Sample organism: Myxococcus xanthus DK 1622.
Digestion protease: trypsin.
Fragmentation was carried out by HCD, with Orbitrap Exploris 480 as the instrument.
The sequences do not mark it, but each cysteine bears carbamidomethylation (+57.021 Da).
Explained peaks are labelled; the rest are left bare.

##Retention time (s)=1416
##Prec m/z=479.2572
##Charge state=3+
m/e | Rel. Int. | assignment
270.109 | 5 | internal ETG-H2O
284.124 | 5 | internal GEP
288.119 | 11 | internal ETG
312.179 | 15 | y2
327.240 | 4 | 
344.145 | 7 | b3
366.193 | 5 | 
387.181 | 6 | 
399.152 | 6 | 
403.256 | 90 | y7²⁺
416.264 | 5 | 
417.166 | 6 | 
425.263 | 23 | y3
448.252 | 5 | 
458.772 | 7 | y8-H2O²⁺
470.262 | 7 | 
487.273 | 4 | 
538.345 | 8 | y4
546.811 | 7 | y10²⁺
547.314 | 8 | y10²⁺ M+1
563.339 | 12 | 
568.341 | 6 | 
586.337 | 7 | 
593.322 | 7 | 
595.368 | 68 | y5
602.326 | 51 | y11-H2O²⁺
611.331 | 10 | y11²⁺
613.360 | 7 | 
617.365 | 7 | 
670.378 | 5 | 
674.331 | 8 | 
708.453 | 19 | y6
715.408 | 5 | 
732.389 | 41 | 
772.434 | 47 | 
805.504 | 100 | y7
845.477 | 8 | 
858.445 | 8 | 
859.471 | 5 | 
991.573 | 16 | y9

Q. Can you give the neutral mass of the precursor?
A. 1434.750 Da = 3 × (m/z − 1.00728).

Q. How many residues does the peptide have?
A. 13 residues long.

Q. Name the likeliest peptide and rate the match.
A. DVETGEPLGLIHR
P(correct): 0.99

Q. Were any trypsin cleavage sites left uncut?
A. None were missed.